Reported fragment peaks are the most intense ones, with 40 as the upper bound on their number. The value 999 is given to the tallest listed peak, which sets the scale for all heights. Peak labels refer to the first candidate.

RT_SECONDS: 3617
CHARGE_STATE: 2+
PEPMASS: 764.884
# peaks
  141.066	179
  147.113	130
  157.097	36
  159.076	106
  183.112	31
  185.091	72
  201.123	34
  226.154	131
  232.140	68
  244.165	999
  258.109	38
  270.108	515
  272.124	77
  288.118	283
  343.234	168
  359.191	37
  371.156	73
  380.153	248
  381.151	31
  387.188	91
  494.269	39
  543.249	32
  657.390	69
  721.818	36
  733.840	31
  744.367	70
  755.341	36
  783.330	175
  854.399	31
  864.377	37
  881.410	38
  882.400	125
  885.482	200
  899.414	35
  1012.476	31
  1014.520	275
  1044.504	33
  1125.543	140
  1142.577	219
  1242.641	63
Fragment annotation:
m/z 141.066: b(2)-H2O
m/z 147.113: y(1)
m/z 159.076: b(2)
m/z 226.154: y(2)-H2O
m/z 244.165: y(2)
m/z 258.109: int. QE
m/z 270.108: b(3)-H2O
m/z 288.118: b(3)
m/z 343.234: y(3)
m/z 359.191: a(4)
m/z 387.188: b(4)
m/z 657.390: y(6)
m/z 885.482: y(8)
m/z 1014.520: y(9)
m/z 1125.543: y(10)-NH3
m/z 1142.577: y(10)
Best hit: GTEVQENNSNLVPK (prob. 0.99)
PTMs: none | Molecular formula: C63H105N19O25 | Theoretical neutral mass: 1527.7529 Da | Share of listed intensity explained: 71% | Bonds covered: 9 of 13 | Protein: Uncharacterized protein (Bd1584, Q6MMP2) | Order taken from the database: G1-T2, S9-L11

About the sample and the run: The sample: organism: Bdellovibrio bacteriovorus; material: cells; extract: whole cell extract; method: Q Exactive, HCD, 120 min gradient. Digestion: trypsin. Acquired with HCD fragmentation.